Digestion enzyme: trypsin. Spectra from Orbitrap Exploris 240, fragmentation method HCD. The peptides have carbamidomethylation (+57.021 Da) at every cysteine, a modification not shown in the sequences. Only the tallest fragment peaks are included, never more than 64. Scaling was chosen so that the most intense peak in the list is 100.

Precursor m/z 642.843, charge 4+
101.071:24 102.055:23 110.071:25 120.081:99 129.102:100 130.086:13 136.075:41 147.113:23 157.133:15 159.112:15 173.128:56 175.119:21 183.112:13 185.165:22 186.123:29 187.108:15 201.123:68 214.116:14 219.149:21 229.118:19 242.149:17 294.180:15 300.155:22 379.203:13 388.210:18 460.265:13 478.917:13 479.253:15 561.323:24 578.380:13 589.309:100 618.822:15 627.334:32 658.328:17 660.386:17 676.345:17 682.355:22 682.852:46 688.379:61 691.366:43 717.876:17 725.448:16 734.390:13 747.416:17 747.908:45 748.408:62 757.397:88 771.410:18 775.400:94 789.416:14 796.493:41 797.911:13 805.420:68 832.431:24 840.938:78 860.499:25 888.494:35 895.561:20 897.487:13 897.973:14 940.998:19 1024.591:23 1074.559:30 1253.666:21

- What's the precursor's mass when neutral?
  Take the m/z, subtract 1.00728, multiply what remains by 4, and you get 2567.343 Da.

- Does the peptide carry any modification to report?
  No, there is none to report.

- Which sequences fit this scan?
  1) GRVFEVSLADLQNDEVAFRKFK (very high, 99%)

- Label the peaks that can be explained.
  147.113 y1; 294.180 y2; 578.380 y4; 725.448 y5; 796.493 y6; 895.561 y7; 1024.591 y8; 1253.666 y10; 627.334 y10 2+; 691.366 y11 2+; 747.908 y12 2+; 805.420 y13 2+; 840.938 y14 2+; 897.487 y15 2+; 940.998 y16 2+; 460.265 b4; 589.309 b5; 688.379 b6; 775.400 b7; 388.210 b7 2+; 888.494 b8; 1074.559 b10; 129.102 y1-H2O; 130.086 y1-NH3; 618.822 y10-NH3 2+; 682.355 y11-H2O 2+; 682.852 y11-NH3 2+; 832.431 y14-NH3 2+; 757.397 b7-H2O; 379.203 b7-H2O 2+; 660.386 a6; 747.416 a7; 860.499 a8; 159.112 internal VS-CO; 173.128 internal SL-CO; 183.112 internal SL-H2O; 187.108 internal VS; 201.123 internal SL; 229.118 internal EV; 242.149 internal LQ; 300.155 internal LAD; 101.071 Imm-Q; 102.055 Imm-E; 120.081 Imm-F; 748.408 y12 2+ isotope